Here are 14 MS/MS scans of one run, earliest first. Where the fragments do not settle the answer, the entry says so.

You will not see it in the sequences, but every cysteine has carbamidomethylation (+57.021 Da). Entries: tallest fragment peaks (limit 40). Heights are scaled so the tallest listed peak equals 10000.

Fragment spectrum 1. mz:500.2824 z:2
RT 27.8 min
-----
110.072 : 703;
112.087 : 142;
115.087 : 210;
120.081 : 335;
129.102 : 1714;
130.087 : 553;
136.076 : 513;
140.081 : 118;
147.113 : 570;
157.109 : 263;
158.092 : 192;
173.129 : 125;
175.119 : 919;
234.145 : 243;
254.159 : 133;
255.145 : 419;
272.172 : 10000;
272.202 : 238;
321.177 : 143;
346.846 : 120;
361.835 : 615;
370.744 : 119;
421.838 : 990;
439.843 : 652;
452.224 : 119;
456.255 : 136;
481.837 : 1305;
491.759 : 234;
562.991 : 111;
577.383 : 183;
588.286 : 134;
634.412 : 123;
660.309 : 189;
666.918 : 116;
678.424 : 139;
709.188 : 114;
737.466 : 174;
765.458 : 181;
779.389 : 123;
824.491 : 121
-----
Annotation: -
Top candidate: not identified
Measured neutral mass: 998.550 Da

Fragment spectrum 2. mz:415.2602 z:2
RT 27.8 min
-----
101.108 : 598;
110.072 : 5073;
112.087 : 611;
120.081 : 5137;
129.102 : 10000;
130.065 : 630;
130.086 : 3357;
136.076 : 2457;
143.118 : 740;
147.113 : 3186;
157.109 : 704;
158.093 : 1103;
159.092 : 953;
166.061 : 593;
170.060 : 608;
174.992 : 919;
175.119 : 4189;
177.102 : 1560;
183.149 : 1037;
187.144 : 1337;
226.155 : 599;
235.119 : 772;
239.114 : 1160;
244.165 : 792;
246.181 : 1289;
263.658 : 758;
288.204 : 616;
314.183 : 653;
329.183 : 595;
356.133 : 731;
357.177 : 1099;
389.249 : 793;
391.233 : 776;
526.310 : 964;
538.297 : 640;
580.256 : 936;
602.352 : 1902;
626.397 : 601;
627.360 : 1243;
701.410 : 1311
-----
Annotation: y1 147.113 | y2 246.181 | y6 602.352 | y7 701.410 | y1-H2O 129.102 | y1-NH3 130.086 | a1 101.108
Top candidate: KVADGLVK
How sure: 85%
Other possibilities: none of these [15%]
Precursor error: -1.3 ppm | Share of listed intensity explained: 34% | Source protein: Dynactin subunit 3 (DCTN3, O75935) | Protein positions: 32-39 | Species: Homo sapiens | Measured neutral mass: 828.506 Da | Order not fixed by the main ion series: A3-L6

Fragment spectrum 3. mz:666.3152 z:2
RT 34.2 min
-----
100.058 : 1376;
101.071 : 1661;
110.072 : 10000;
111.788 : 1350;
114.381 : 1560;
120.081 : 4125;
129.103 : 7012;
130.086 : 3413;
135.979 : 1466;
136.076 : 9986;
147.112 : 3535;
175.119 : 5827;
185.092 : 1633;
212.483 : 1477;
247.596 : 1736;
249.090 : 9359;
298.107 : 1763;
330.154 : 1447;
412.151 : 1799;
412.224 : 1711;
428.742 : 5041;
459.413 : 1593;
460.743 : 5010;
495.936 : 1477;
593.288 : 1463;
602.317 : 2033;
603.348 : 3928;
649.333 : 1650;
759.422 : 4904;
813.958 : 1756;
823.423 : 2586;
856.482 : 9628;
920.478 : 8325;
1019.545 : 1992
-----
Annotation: y1 175.119 | y7 823.423 | y8 920.478 | y8(2+) 460.743 | b2 249.090 | b3 412.151 | y7-CH4SO 759.422 | y8-CH4SO 856.482 | y8-CH4SO(2+) 428.742 | y9-CH4SO 1019.545 | b2-CH4SO 185.092 | imm(H) 110.072 | imm(Y) 136.076
Top candidate: M[Oxidation]TYPPLHGPM[Oxidation]R
How sure: 90%
Precursor error: -0.3 ppm | Share of listed intensity explained: 62% | Source protein: Protein PRRC2C (PRRC2C, Q9Y520) | Protein positions: 256-266 | Species: Homo sapiens | Measured neutral mass: 1330.616 Da | Order not fixed by the main ion series: M1-T2, P5-M10

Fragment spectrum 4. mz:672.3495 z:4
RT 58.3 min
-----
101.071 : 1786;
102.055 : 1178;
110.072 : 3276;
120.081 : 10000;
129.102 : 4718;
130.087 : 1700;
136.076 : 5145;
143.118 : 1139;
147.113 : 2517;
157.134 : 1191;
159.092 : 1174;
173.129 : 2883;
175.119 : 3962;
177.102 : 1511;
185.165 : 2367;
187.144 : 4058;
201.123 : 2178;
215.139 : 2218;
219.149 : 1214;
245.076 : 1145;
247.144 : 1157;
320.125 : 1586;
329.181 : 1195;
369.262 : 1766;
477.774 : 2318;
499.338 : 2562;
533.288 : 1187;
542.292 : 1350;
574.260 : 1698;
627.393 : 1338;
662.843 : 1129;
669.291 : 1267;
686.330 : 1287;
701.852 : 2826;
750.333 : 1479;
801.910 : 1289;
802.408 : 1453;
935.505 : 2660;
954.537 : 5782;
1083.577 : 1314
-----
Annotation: -
Top candidate: no confident match
Measured neutral mass: 2685.369 Da

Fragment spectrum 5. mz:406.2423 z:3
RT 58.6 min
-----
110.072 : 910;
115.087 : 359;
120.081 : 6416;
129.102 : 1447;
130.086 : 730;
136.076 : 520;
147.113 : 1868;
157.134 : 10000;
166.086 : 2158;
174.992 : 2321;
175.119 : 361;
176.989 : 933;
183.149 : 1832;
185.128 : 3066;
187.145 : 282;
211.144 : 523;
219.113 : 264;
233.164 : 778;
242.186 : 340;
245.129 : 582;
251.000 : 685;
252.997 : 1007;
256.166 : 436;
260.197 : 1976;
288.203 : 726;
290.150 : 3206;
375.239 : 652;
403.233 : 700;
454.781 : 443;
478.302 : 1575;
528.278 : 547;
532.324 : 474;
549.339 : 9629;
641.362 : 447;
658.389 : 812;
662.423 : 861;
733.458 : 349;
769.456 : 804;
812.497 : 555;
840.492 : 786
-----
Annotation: -
Top candidate: no confident match
Measured neutral mass: 1215.705 Da

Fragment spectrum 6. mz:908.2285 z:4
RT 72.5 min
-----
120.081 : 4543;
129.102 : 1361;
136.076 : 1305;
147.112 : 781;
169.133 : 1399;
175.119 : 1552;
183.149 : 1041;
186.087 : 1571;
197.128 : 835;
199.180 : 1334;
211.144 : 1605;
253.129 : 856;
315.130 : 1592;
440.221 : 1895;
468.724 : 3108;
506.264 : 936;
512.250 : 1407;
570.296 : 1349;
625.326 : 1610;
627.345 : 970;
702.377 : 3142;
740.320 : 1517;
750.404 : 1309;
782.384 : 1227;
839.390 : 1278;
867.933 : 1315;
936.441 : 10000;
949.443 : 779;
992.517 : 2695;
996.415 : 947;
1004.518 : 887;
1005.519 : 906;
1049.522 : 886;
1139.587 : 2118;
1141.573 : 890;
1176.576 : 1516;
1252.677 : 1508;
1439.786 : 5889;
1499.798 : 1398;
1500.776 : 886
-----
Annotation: -
Top candidate: unknown
Measured neutral mass: 3628.885 Da

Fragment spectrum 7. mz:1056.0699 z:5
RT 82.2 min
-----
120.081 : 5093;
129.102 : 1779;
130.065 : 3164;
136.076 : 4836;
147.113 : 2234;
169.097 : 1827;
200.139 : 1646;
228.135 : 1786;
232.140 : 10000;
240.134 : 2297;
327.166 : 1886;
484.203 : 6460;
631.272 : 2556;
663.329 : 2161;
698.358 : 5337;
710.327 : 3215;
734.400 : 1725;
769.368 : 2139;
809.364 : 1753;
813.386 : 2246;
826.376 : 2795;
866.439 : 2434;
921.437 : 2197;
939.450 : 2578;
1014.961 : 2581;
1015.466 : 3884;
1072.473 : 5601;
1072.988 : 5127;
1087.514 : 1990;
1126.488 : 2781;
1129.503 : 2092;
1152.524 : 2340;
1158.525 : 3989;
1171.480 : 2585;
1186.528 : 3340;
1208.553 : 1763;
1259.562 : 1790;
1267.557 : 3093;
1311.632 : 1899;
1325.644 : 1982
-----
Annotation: -
Top candidate: not identified
Measured neutral mass: 5275.313 Da

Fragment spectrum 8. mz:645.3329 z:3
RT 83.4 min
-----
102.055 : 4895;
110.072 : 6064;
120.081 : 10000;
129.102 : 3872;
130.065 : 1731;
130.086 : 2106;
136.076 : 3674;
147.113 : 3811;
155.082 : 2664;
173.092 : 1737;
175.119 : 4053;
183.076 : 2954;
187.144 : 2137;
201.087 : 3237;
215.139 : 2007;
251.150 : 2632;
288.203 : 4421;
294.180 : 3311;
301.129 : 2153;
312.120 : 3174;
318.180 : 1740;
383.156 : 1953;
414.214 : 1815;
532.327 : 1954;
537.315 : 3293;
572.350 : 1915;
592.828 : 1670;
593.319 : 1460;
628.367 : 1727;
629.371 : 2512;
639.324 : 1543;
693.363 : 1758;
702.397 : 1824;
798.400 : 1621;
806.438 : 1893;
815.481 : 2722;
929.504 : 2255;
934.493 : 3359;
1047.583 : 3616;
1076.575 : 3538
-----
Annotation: -
Top candidate: none found
Measured neutral mass: 1932.977 Da

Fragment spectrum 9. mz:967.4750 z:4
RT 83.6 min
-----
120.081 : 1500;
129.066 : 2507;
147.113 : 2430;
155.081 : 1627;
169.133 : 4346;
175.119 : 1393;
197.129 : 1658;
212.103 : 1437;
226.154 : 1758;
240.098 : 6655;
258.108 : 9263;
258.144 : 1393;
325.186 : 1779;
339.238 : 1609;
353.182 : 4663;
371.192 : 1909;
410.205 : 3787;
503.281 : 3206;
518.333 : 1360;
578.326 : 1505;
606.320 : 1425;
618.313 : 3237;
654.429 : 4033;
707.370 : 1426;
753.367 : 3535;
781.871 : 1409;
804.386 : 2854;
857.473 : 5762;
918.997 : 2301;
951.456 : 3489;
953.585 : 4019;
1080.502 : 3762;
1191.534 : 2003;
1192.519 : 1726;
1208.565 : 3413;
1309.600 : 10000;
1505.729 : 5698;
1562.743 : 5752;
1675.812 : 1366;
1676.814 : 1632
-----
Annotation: -
Top candidate: none found
Measured neutral mass: 3865.871 Da

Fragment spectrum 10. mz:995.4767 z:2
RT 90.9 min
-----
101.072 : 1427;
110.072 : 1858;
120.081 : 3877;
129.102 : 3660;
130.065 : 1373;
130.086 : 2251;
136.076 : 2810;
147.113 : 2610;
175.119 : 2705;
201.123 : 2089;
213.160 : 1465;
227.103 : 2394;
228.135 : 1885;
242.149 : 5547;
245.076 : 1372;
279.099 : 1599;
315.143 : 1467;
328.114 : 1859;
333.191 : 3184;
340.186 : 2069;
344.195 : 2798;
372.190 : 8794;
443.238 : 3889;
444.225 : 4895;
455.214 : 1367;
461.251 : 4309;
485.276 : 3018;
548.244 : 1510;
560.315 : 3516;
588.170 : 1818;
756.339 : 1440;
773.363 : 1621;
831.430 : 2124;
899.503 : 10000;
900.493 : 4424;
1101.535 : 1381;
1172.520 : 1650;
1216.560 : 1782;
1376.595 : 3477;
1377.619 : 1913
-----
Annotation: -
Top candidate: none found
Measured neutral mass: 1988.939 Da

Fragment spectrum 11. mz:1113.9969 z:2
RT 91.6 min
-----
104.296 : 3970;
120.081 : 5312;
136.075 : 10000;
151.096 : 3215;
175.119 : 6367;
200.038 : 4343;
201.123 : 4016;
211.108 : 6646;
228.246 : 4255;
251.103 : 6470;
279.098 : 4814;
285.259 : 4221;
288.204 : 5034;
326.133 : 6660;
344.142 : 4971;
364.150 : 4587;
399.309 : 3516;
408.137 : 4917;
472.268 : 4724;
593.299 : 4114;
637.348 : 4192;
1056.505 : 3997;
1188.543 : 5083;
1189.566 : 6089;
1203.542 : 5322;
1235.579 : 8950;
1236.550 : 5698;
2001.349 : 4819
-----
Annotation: -
Top candidate: unidentified
Measured neutral mass: 2225.979 Da

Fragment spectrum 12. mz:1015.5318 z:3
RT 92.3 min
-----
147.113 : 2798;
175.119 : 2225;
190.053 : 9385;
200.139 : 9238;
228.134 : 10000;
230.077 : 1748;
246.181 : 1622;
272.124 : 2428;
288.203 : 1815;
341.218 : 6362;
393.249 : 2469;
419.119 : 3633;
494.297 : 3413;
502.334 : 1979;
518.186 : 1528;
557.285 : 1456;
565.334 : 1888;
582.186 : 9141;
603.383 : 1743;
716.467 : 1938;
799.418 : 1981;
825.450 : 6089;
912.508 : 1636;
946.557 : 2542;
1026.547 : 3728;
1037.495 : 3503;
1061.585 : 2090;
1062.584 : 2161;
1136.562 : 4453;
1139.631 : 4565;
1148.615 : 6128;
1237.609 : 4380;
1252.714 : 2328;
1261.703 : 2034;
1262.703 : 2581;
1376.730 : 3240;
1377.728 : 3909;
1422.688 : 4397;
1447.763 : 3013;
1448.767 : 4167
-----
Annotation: -
Top candidate: unassigned
Measured neutral mass: 3043.574 Da

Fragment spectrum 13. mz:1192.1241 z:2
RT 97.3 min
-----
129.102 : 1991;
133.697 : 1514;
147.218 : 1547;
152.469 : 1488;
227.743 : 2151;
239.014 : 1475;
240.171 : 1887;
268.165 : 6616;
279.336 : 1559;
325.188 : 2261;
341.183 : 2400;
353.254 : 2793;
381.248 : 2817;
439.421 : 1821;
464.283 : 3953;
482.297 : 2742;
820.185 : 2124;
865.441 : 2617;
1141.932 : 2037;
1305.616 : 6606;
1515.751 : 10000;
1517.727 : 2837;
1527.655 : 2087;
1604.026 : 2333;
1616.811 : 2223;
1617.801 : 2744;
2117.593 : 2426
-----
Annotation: y7 865.441 | y11 1305.616 | y13 1515.751 | y14 1616.811 | int(PGL) 268.165 | int(PGLL) 381.248 | int(PGLLT) 482.297 | y14 isotope 1617.801
Top candidate: ETGVPGLLTPLPDLDGVYELER
How sure: 60%
Other possibilities: none of these [40%]
Measured neutral mass: 2382.234 Da

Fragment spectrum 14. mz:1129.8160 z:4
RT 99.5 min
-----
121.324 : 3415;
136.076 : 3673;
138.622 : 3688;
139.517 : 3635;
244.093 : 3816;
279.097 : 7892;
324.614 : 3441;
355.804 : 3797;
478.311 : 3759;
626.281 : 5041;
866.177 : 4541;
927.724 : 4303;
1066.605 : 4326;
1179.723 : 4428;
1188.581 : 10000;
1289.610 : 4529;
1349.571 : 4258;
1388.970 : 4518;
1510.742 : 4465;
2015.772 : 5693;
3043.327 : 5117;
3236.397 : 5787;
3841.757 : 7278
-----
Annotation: -
Top candidate: none found
Measured neutral mass: 4515.235 Da

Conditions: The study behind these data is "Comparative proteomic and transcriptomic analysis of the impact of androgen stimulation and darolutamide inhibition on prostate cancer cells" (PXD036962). Derived from Homo sapiens. Recorded for this sample: strain: VCaP; material: prostate cancer cell line. The digestion used trypsin. Setup: Q Exactive Plus, HCD.